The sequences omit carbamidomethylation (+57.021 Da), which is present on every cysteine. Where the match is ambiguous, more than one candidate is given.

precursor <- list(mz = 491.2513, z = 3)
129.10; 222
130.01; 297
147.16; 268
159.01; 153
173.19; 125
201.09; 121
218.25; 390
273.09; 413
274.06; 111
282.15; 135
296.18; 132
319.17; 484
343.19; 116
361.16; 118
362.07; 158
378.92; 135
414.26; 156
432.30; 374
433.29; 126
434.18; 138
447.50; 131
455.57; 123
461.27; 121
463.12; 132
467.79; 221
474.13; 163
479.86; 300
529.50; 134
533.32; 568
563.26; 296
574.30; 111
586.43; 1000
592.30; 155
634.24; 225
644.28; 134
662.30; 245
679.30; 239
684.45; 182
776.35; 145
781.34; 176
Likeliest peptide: QLHTESNETLTAK
Estimated confidence: 0.99
PTMs: none; Molecular formula: C61H102N18O24; Precursor mass error: +0.4 ppm; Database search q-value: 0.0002; Source protein: Xin actin-binding repeat-containing protein 2 (XIRP2, A4UGR9); Residues: 1585-1597; Species: Homo sapiens
Assigned peaks: y1 = 147.16; y2 = 218.25; y3 = 319.17; y4 = 432.30; y5 = 533.32; y6 = 662.30; y7 = 776.35; y1-H2O = 129.10; y2-NH3 = 201.09; y4-H2O = 414.26; b3-H2O = 361.16; b8-H2O²⁺ = 461.27; y4 isotope = 433.29

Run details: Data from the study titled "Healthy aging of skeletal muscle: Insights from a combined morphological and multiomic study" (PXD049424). Species of origin: Homo sapiens. Sample conditions: material: skeletal muscle biopsy; clinical group: healthy (no neuromuscular disorder); extract: whole tissue protein lysate, tryptic digest. Proteolytic enzyme: trypsin. The instrument in this experiment was Orbitrap Fusion Lumos; ions were fragmented by HCD. Fragment m/z values are accurate only to about 0.5.